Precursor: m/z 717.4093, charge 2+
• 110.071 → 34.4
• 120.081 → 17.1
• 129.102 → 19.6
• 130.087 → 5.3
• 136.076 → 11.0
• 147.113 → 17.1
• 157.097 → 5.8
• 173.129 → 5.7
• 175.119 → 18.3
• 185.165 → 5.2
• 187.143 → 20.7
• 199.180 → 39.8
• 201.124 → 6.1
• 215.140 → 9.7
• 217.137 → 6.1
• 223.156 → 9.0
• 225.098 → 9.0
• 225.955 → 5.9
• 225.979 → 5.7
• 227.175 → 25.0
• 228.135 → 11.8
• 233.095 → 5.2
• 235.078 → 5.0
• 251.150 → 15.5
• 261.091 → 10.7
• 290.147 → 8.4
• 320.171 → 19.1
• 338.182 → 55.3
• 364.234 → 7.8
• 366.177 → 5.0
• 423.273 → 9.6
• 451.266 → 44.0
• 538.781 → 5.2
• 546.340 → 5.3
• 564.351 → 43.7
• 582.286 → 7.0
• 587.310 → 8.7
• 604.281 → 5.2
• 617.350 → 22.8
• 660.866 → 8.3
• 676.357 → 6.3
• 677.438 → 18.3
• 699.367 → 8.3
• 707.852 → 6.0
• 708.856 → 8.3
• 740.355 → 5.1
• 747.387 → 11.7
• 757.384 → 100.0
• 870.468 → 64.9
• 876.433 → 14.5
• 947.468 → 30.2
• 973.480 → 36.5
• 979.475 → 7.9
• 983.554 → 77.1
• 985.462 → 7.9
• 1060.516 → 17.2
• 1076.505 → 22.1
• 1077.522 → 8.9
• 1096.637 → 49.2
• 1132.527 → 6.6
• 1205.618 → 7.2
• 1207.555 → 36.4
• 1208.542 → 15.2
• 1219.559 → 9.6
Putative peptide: ISHLILPVAAEDR
Conf.: 0.99
Elemental formula: C64H108N18O19 | Calculated monoisotopic mass: 1432.8038 Da | Precursor error: +0.2 ppm | Matched intensity: 61% | Cleavages seen: 8 of 12 | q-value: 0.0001 | Order not fixed by the main ion series: P7-E11
Peak annotations: 110.071 is H immonium, 173.129 is a2, 175.119 is y1, 199.180 is internal LI-CO, 201.124 is b2, 223.156 is internal HL-CO, 225.098 is internal SH, 227.175 is internal LI, 251.150 is internal HL, 290.147 is y2, 320.171 is b3-H2O, 338.182 is b3, 364.234 is internal HLI, 423.273 is a4, 451.266 is b4, 546.340 is b5-H2O, 564.351 is b5, 617.350 is y11^2, 660.866 is y12^2, 677.438 is b6, 740.355 is y7-NH3, 757.384 is y7, 870.468 is y8, 983.554 is y9, 1096.637 is y10
Probable second peptide in the scan: VGAM[Oxidation]SPFFGYAGSK (2+), giving 147.113 is y1, 157.097 is b2, 228.135 is b3, 582.286 is y6, 973.480 is y9, 1060.516 is y10

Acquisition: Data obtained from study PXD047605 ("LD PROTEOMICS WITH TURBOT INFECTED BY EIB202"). organism=Scophthalmus maximus. Sample conditions: material: liver lipid droplets; time: 48 hours post-injection; treatment: PBS injection (control). Digestion: trypsin. Note that the data were acquired on Q Exactive HF with HCD fragmentation.